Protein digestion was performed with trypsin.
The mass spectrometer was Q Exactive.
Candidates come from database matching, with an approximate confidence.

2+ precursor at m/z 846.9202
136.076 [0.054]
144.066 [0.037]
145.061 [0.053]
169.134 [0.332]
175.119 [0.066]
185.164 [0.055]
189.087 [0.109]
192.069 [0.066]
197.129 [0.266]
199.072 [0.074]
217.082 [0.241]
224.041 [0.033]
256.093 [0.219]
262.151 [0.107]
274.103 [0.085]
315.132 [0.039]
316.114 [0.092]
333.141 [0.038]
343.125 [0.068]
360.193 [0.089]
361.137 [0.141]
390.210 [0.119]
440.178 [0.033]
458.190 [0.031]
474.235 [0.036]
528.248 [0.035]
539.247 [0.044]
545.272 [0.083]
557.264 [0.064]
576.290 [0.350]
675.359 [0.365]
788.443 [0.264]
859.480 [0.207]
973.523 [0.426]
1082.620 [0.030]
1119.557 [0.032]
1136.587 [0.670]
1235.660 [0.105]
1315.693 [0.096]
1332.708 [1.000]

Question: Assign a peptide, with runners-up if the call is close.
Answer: DTGSPVYNAIVWQSR
Conf.: 99%

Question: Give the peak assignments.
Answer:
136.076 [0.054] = imm. Y
144.066 [0.037] = ?
145.061 [0.053] = internal GS
169.134 [0.332] = internal PV-CO
175.119 [0.066] = y1+
185.164 [0.055] = ?
189.087 [0.109] = a2+
192.069 [0.066] = ?
197.129 [0.266] = internal PV
199.072 [0.074] = b2-H2O+
217.082 [0.241] = b2+
224.041 [0.033] = ?
256.093 [0.219] = b3-H2O+
262.151 [0.107] = y2+
274.103 [0.085] = b3+
315.132 [0.039] = ?
316.114 [0.092] = ?
333.141 [0.038] = a4+
343.125 [0.068] = b4-H2O+
360.193 [0.089] = internal PVY
361.137 [0.141] = b4+
390.210 [0.119] = y3+
440.178 [0.033] = b5-H2O+
458.190 [0.031] = b5+
474.235 [0.036] = internal PVYN
528.248 [0.035] = ?
539.247 [0.044] = b6-H2O+
545.272 [0.083] = internal PVYNA
557.264 [0.064] = ?
576.290 [0.350] = y4+
675.359 [0.365] = y5+
788.443 [0.264] = y6+
859.480 [0.207] = y7+
973.523 [0.426] = y8+
1082.620 [0.030] = ?
1119.557 [0.032] = y9-NH3+
1136.587 [0.670] = y9+
1235.660 [0.105] = y10+
1315.693 [0.096] = y11-NH3+
1332.708 [1.000] = y11+

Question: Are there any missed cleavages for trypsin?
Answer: No missed cleavages.